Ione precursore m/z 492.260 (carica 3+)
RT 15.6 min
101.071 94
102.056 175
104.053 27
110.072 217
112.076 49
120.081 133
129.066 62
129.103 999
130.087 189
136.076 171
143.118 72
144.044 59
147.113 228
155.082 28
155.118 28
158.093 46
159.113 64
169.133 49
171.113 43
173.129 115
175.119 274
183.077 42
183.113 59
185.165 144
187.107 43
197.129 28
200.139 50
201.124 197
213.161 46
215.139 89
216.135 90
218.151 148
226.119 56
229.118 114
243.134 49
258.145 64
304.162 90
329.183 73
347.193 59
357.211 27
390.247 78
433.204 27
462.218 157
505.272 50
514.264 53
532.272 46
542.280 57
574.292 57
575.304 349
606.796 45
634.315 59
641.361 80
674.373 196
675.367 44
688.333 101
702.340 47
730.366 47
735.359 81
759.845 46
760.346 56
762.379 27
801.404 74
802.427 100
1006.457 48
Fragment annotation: 102.056 = immonium E | 129.103 = y1-H2O | 130.087 = y1-NH3 | 147.113 = y1 | 159.113 = a2 | 187.107 = b2 | 200.139 = y2-H2O | 201.124 = y2-NH3 | 218.151 = y2 | 329.183 = y3-H2O | 347.193 = y3 | 462.218 = y4 | 575.304 = y5 | 674.373 = y6 | 730.366 = b8 | 801.404 = b9 | 802.427 = y8
Proposed sequence: VSKTGAEGAVLDEAK
ID confidence: probable
Modified residues: none; Chemical formula: C62H107N17O24; Calculated mass: 1473.7675 Da; Explained intensity: 48%; Neutral mass: 1473.758 Da; Residues whose order the peaks leave open: V1-S2, K3-E7

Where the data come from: The sample comes from Homo sapiens. Sample conditions: material: peripheral blood mononuclear cells; treatment: inflammatory stimulation plus dexamethasone; extract: cytoplasmic proteins. Enzymatic digestion was performed using trypsin. MS2 fragmentation method: HCD.